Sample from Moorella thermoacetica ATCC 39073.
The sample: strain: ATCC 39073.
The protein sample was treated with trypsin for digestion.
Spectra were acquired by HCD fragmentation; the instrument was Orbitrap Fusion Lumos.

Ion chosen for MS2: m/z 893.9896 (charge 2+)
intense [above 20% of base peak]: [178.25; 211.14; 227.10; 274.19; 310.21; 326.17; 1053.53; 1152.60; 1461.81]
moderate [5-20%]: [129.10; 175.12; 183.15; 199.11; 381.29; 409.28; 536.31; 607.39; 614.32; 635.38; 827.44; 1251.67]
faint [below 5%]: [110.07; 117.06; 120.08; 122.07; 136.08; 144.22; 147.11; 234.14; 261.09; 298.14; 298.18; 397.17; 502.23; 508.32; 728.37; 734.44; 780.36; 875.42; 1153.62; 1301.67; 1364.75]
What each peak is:
y1 +R 175.12
y2 +V 274.19
y5 +PQD 614.32
y6 +N 728.37
y7 +V 827.44
y9 +PE 1053.53
y10 +V 1152.60
y11 +V 1251.67
y12 +L 1364.75
y13 +P 1461.81
b2 +PE 227.10
b3 +V 326.17
b5 +PL 536.31
b6 +V 635.38
b7 +V 734.44
a2 199.11
a3 298.18
a6 607.39
internal-PL-CO 183.15
internal-PL 211.14
internal-VPL 310.21
internal-VPLV 409.28
Peptide: PEVPLVVPEVNPQDVR (99%)
Modified residues: none
Formula: C80H131N21O25
Precursor error: +1.2 ppm
Intensity explained: 81%
Protein match: Aspartate-semialdehyde dehydrogenase (asd, Q2RJK9)
Species: Moorella thermoacetica
Cleavage: one end was not made by the enzyme
Stretches of unproven order: P1-E2, P8-E9, P12-D14